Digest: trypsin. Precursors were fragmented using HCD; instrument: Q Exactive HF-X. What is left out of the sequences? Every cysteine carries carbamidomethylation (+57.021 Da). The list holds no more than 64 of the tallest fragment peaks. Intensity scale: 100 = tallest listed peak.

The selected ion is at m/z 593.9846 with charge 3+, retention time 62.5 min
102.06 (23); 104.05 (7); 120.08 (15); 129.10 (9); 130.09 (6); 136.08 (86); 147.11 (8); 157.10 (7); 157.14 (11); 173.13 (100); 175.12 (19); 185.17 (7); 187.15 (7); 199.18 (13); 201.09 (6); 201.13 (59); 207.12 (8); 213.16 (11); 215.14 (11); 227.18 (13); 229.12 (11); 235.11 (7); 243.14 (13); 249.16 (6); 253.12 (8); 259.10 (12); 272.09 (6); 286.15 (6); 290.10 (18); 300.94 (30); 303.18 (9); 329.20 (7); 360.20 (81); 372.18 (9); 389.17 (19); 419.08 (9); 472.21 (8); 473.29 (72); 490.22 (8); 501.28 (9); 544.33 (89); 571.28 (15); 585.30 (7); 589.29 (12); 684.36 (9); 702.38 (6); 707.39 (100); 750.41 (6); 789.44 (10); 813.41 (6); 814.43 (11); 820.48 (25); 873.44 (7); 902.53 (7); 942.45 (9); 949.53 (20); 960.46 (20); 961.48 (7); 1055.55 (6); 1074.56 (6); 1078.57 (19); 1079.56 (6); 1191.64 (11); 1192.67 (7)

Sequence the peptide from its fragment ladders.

The 3+ precursor ion, m/z 593.9846, has neutral mass 1778.932 Da.

The y ladder begins at 19.018 (water plus a proton) and is read from the C-terminus:
y1 175.12: +156.10 = R
y2 303.18: +128.06 = Q
y3 360.20: +57.02 = G
y4 473.29: +113.09 = L/I
y5 544.33: +71.04 = A
y6 707.39: +163.06 = Y
y7 820.48: +113.09 = L/I
y8 949.53: +129.05 = E
y9 1078.57: +129.04 = E
y10 1191.64: +113.07 = L/I
From the last y ion to the whole peptide (MH+): 588.30 = a gap that this step does not resolve

The b ladder begins at 1.007 (a proton) and is read from the N-terminus:
b2 201.13: +200.12 = a gap, perhaps L/I + S, or T + V
b 490.22: +289.09 = a gap, perhaps C(+57.02) + E
b 589.29: +99.07 = V
b 702.38: +113.09 = L/I
b 960.46: +258.08 = maybe E + E

Together the steps give <gap 200.12><gap 289.09>VLEELYALGQR, with each open stretch written as its mass. Each L may be isoleucine.

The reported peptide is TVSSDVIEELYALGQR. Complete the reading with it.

- TV: calculated 200.116, observed 200.12
- SSD: calculated 289.091, observed 289.09
Calculated mass 1778.905 Da; observed 1778.932 Da.

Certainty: very high
Annotated peaks: 175.12 is y1+ | 303.18 is y2+ | 360.20 is y3+ | 473.29 is y4+ | 544.33 is y5+ | 707.39 is y6+ | 820.48 is y7+ | 949.53 is y8+ | 1078.57 is y9+ | 1191.64 is y10+ | 201.13 is b2+ | 490.22 is b5+ | 589.29 is b6+ | 702.38 is b7+ | 960.46 is b9+ | 472.21 is b5-H2O+ | 571.28 is b6-H2O+ | 684.36 is b7-H2O+ | 813.41 is b8-H2O+ | 942.45 is b9-H2O+ | 1055.55 is b10-H2O+ | 173.13 is a2+ | 185.17 is internal VI-CO | 207.12 is internal YA-CO | 213.16 is internal VI | 215.14 is internal IE-CO | 235.11 is internal YA | 243.14 is internal IE | 259.10 is internal EE | 272.09 is internal SSD-H2O | 290.10 is internal SSD | 372.18 is internal IEE | 389.17 is internal VSSD | 102.06 is imm. E | 136.08 is imm. Y